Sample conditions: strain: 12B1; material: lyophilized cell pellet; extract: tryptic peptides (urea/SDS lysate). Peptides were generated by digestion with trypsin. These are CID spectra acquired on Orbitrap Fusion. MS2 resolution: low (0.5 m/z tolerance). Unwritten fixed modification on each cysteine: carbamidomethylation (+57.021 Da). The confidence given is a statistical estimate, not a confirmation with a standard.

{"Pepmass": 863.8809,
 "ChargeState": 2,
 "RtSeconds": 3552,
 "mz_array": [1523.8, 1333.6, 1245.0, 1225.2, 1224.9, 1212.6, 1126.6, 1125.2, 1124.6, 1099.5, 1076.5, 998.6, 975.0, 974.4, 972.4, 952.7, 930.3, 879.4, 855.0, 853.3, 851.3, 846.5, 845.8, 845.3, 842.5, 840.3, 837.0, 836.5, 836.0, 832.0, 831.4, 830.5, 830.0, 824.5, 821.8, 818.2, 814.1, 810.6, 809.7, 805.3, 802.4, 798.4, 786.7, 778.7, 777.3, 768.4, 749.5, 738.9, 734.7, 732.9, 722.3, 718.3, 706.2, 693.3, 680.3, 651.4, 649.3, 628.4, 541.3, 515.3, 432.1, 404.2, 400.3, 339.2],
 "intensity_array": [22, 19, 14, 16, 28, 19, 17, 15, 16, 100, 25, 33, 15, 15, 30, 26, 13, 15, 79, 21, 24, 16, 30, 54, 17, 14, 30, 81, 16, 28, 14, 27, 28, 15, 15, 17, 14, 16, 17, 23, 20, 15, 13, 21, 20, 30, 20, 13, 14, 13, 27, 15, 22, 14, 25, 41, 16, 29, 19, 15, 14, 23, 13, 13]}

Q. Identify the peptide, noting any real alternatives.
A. {"VADGGDITEM[+15.9949]ASCSLGK": "99%"}

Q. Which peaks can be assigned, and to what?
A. 400.3 [b5]; 404.2 [y4]; 515.3 [b6]; 628.4 [b7]; 651.4 [y6]; 722.3 [y7]; 840.3 [b9-H2O]; 855.0 [precursor-H2O^2]; 998.6 [y9]; 1076.5 [b11]; 1099.5 [y10]; 1212.6 [y11]; 1523.8 [b15]